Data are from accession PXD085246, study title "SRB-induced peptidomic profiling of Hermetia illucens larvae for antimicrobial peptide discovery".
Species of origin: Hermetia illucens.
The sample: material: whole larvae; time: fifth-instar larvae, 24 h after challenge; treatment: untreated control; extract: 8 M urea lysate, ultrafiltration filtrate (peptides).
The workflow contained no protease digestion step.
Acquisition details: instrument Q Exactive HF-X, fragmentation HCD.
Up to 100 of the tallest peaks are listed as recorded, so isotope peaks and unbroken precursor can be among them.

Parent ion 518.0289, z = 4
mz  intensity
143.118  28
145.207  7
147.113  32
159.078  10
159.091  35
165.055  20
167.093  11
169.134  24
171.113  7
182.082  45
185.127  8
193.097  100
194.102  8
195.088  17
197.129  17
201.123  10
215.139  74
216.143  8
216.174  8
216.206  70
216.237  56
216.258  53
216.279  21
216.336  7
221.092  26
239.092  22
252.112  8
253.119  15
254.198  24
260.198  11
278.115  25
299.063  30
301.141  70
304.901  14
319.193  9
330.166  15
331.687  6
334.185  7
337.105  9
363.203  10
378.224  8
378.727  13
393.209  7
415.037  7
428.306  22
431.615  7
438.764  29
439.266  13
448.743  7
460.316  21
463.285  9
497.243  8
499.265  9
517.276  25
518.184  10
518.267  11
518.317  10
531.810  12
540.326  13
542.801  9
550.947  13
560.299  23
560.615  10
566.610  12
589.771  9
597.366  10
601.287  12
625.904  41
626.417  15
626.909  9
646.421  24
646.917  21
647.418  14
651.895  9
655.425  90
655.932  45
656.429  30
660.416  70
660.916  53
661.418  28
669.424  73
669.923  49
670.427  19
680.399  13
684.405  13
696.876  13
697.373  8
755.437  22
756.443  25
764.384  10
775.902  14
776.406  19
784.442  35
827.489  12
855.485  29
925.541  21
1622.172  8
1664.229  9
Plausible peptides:
* GYGLKSASWGHGIASHSLIK | 99%
PTMs: none
Molecular formula: C94H145N27O26
Calculated mass: 2068.0854 Da
Intensity explained: 21%
Bonds covered: 15 of 19
From protein: Uncharacterized protein (HERILL_LOCUS8358, A0A7R8URQ8)
Residues: 592-611
Fragment matches: 147.113 = y(1); 159.091 = W immonium; 193.097 = a(2); 194.102 = a(2) iso1; 221.092 = b(2); 260.198 = y(2); 278.115 = b(3); 378.224 = y(7)++; 460.316 = y(4); 463.285 = y(9)++; 531.810 = y(10)++; 560.299 = y(16)+++; 597.366 = y(5); 601.287 = b(12)++; 684.405 = y(6); 696.876 = y(13)++; 697.373 = y(13)++ iso1; 755.437 = y(7); 764.384 = b(8); 775.902 = y(15)++; 776.406 = y(15)++ iso1; 925.541 = y(9)